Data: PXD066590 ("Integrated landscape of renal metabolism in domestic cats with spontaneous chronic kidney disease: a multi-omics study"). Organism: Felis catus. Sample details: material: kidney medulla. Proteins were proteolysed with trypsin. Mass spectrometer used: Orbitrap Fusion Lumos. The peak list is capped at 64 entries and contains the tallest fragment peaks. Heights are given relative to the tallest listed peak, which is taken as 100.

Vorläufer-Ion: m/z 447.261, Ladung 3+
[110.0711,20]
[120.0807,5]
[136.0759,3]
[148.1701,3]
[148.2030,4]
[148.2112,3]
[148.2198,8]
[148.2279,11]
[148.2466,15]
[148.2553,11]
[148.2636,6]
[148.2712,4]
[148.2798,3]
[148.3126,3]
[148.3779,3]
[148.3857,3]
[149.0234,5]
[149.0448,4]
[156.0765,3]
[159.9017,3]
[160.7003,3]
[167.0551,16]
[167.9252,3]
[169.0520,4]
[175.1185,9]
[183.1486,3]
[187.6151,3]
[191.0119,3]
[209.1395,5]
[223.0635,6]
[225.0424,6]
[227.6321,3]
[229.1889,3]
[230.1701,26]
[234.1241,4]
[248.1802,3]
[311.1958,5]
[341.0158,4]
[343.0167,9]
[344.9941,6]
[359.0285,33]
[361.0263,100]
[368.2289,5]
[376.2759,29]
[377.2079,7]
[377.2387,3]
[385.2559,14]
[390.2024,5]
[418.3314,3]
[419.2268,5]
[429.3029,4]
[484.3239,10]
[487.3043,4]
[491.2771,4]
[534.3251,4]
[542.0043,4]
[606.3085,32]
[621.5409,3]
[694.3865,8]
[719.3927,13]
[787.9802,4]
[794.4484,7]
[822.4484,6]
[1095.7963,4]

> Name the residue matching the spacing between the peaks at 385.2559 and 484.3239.
Taking the difference yields 99.0680, in agreement with valine (V), residue mass 99.0684.

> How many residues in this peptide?
Number of residues: 9.

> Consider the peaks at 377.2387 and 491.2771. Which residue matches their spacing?
The gap amounts to 114.0384; the matching residue is asparagine (N) at residue mass 114.0429.

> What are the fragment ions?
175.12: y1 +R
385.26: y3 +PI
484.32: y4 +V
311.20: y5^2+ +H
377.24: b1 +[+229.1629]-F
491.28: b2 +N
606.31: b3 +D
719.39: b4 +I
368.23: y3-17
110.07: Imm-H
120.08: Imm-F
230.17: intact tag

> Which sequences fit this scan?
  [+229.1629]-FNDIHVPIR 99%